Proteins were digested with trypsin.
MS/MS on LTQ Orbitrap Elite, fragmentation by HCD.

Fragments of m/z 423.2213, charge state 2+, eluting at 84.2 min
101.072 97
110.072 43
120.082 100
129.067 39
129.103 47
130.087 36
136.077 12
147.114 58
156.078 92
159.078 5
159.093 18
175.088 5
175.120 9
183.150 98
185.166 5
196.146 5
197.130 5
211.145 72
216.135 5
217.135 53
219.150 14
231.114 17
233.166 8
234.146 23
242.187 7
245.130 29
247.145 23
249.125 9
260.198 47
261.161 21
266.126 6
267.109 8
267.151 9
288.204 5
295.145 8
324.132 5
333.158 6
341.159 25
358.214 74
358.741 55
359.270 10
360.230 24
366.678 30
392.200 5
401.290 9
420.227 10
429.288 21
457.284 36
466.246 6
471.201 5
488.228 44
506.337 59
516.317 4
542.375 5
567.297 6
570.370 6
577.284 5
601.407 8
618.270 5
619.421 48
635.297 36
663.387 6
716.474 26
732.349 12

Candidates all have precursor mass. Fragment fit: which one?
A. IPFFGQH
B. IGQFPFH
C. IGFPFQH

Candidate A.

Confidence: fairly high
Marked peaks: 101.07 (imm Q); 110.07 (imm H); 120.08 (imm F); 156.08 (y1); 183.15 (a2); 211.15 (b2); 266.13 (y2-H2O); 267.11 (y2-NH3); 324.13 (y3-NH3); 333.16 (internal FGQ); 341.16 (y3); 358.21 (b3); 366.68 (y6++); 392.20 (internal PFF); 471.20 (y4-NH3); 488.23 (y4); 577.28 (internal PFFGQ); 618.27 (y5-NH3); 635.30 (y5); 732.35 (y6)